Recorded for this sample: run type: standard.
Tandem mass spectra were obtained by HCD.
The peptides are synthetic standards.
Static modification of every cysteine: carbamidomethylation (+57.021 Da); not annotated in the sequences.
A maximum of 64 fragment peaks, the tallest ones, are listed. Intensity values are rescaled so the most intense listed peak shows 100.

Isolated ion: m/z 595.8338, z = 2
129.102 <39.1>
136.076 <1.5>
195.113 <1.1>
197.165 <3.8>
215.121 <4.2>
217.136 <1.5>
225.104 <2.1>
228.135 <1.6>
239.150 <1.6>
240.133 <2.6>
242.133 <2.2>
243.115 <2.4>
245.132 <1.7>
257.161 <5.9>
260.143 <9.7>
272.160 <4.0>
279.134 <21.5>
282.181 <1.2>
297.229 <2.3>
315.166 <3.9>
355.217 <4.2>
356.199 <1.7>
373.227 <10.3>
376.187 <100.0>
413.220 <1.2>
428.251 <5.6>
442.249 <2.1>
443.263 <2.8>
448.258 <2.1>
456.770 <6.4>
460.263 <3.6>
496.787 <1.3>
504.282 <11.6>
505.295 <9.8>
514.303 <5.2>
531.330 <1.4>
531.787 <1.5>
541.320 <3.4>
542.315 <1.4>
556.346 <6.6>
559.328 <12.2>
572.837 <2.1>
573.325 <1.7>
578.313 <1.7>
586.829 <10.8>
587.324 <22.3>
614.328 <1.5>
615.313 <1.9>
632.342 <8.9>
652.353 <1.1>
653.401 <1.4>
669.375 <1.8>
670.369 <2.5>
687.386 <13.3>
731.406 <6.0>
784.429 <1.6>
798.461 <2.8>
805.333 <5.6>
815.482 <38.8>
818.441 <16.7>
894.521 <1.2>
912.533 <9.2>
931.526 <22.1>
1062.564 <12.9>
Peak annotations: [(279.13, "y2 +PY"), (376.19, "y3 +P"), (504.28, "y4 +K"), (632.34, "y5 +Q"), (731.41, "y6 +V"), (818.44, "y7 +S"), (931.53, "y8 +L"), (1062.56, "y9 +M"), (531.79, "y9++"), (260.14, "b2 +KM"), (373.23, "b3 +L"), (460.26, "b4 +S"), (559.33, "b5 +V"), (687.39, "b6 +Q"), (815.48, "b7 +K"), (912.53, "b8 +P"), (456.77, "b8++"), (505.30, "b9++ +P"), (615.31, "y5-NH3"), (242.13, "b2-H2O"), (243.12, "b2-NH3"), (355.22, "b3-H2O"), (356.20, "b3-NH3"), (442.25, "b4-H2O"), (541.32, "b5-H2O"), (669.38, "b6-H2O"), (798.46, "b7-NH3"), (894.52, "b8-H2O"), (448.26, "b8-NH3++"), (496.79, "b9-NH3++"), (531.33, "a5"), (586.83, "prec-H2O++"), (587.32, "prec-NH3++"), (195.11, "int. PP"), (217.14, "int. ML-CO"), (228.14, "int. VQ"), (245.13, "int. ML"), (257.16, "int. QK"), (315.17, "int. SVQ"), (428.25, "int. LSVQ"), (443.26, "int. SVQK"), (136.08, "imm(Y)")]
Peptide: KMLSVQKPPY, probability 0.99
Molecular formula: C55H91N13O14S
Bonds covered: 9 of 9
Residues whose order the peaks leave open: none